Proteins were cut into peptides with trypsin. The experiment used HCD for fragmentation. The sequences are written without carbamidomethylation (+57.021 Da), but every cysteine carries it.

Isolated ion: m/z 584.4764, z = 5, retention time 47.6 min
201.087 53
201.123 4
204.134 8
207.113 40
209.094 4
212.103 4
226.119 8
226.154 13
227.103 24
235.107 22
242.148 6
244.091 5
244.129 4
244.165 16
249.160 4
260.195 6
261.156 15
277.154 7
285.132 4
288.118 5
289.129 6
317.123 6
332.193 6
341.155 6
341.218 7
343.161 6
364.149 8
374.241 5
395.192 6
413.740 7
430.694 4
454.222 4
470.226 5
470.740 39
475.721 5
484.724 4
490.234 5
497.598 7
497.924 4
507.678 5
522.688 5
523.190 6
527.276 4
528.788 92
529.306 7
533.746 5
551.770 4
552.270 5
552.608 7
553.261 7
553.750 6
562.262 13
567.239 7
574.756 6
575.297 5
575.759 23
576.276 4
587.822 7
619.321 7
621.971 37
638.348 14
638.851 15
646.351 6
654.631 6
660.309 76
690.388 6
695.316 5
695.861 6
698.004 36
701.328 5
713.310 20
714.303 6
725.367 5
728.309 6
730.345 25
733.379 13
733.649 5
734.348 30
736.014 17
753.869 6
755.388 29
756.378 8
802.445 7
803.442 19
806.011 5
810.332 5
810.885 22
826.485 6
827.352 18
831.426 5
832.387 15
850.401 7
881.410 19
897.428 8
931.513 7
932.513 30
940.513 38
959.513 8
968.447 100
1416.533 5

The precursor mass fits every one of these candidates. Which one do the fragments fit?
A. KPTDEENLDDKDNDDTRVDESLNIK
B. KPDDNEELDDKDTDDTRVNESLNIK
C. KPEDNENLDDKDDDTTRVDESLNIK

Candidate C. Matched b and y fragment ions: 5 for A, 4 for B and 15 for C.

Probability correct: 99%
Labelled peaks: [(260.195, "y2"), (374.241, "y3"), (244.165, "y4²⁺"), (587.822, "y10²⁺"), (638.348, "y11²⁺"), (695.861, "y12²⁺"), (810.885, "y14²⁺"), (621.971, "y16³⁺"), (660.309, "y17³⁺"), (698.004, "y18³⁺"), (736.014, "y19³⁺"), (226.154, "b2"), (470.226, "b4"), (713.310, "b6"), (827.352, "b7"), (528.788, "y9-NH3²⁺"), (227.103, "b4-NH3²⁺"), (567.239, "b5-NH3"), (810.332, "b7-NH3"), (730.345, "parent⁴⁺"), (341.218, "internal LNI"), (343.161, "internal NLD"), (638.851, "y11²⁺ 13C")]